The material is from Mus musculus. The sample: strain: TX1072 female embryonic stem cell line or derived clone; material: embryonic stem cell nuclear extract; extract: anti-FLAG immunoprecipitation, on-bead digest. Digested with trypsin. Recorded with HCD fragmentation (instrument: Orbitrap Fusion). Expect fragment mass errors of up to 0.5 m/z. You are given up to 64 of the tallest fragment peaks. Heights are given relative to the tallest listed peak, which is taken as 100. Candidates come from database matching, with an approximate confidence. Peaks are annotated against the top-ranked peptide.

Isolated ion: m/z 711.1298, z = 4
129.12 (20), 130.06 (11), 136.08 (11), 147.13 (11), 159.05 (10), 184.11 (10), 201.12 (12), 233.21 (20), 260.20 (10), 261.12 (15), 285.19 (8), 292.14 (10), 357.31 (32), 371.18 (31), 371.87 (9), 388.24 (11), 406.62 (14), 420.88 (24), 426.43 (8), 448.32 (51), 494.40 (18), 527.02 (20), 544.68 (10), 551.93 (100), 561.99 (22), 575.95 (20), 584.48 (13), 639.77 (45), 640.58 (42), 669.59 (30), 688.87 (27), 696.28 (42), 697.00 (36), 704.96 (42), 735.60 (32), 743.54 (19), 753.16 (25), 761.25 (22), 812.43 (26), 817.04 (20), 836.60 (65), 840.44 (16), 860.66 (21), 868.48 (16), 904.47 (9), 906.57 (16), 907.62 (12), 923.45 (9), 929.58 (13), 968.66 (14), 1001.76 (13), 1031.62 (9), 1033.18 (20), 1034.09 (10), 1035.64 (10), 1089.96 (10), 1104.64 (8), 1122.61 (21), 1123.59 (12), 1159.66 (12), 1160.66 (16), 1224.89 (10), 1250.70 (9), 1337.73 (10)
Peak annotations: 147.13 y1 | 260.20 y2 | 388.24 y3 | 906.57 y7 | 1035.64 y8 | 1122.61 y9 | 561.99 y9^2 | 1250.70 y11 | 1337.73 y12 | 669.59 y12^2 | 1001.76 y17^2 | 371.18 b6^2 | 840.44 b7 | 420.88 b7^2 | 494.40 b8^2 | 575.95 b9^2 | 639.77 b10^2 | 696.28 b11^2 | 753.16 b12^2 | 860.66 b15^2 | 968.66 b17^2 | 1033.18 b18^2 | 1089.96 b19^2 | 129.12 y1-18 | 1104.64 y9-18 | 159.05 a2 | 812.43 a7 | 136.08 imm Y | 1123.59 y9 M+1
Peptide matches: {"GERNFHVFYQLLSGASEELLYKLK": "99%"}
PTMs: none | Chemical formula: C132H201N33O37 | Theoretical neutral mass: 2840.4861 Da | Share of listed intensity explained: 41% | Bonds covered: 16 of 23 | Protein: Unconventional myosin-Ib (Myo1b, P46735) | Residues: 201-224 | Organism: Mus musculus